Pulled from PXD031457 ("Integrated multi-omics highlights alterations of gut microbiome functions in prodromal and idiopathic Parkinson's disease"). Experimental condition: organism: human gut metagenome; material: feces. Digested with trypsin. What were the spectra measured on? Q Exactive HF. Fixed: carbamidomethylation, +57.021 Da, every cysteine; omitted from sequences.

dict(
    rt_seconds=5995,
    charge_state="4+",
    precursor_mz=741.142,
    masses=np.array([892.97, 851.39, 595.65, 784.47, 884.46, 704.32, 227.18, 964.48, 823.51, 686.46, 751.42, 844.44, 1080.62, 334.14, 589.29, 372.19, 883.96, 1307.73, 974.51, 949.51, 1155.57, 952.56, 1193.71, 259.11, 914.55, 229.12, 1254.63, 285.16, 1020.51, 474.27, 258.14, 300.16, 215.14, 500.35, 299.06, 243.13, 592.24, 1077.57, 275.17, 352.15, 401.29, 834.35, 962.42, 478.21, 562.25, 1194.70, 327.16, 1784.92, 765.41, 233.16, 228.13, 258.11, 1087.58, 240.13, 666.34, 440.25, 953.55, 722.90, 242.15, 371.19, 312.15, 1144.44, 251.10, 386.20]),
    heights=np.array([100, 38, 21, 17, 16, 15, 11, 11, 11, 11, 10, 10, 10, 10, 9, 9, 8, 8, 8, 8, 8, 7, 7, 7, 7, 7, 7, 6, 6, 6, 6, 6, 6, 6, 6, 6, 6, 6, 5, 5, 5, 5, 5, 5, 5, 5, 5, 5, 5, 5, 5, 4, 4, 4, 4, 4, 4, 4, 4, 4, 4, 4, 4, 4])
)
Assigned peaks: 401.29 is y(3) +LIR, 500.35 is y(4) +V, 686.46 is y(6) +SV, 823.51 is y(7) +H, 952.56 is y(8) +E, 1080.62 is y(9) +Q, 1193.71 is y(10) +L, 1307.73 is y(11) +N, 722.90 is y(12)^2 +H, 751.42 is y(13)^2 +G, 844.44 is y(15)^2 +GE, 1784.92 is y(16) +P, 892.97 is y(16)^2, 595.65 is y(16)^3, 949.51 is y(17)^2 +I, 372.19 is b(4), 883.96 is y(16)-18^2, 884.46 is y(16)-17^2, 215.14 is internal IE-28, 227.18 is internal LI, 228.13 is internal NL, 229.12 is internal EV, 242.15 is internal LQ, 243.13 is internal IE, 251.10 is internal SY, 258.11 is internal QE, 259.11 is internal SNG, 285.16 is internal NGI, 300.16 is internal GIE, 334.14 is internal TSY-18, 352.15 is internal TSY, 371.19 is internal LQE, 478.21 is internal PGEGH, 592.24 is internal PGEGHN
Peptide matches:
* LSNGIEVTSYIPGEGHNLQEHSVVLIR (0.99)
Modifications: none; Calculated monoisotopic mass: 2960.5356 Da; Cleavages seen: 14 of 26; Observed mass: 2960.539 Da